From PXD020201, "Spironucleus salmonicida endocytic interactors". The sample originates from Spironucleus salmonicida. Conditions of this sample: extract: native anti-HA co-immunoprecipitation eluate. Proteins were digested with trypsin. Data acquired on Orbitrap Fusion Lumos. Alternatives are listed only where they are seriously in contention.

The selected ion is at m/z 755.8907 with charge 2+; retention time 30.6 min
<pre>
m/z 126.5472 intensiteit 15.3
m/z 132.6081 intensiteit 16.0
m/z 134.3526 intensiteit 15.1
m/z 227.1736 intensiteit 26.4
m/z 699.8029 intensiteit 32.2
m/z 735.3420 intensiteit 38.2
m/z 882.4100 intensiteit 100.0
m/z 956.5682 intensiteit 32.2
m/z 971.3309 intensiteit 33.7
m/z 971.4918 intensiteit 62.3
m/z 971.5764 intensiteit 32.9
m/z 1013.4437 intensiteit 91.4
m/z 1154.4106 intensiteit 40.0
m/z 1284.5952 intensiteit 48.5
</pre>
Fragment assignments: 227.1736 [b(2)] | 735.3420 [y(7)] | 882.4100 [y(8)] | 1013.4437 [y(9)] | 1284.5952 [y(12)]
Possible sequences:
1) ILTGLMFSQGMQGK | 0.90
Molecular formula: C66H111N17O19S2 | Calculated mass: 1509.7684 Da | Mass error: -1.0 ppm | Matched intensity: 52% | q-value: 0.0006 | From protein: ABC transporter family protein (SS50377_12811, V6LR69) | Order not fixed by the main ion series: T3-L5, S8-K14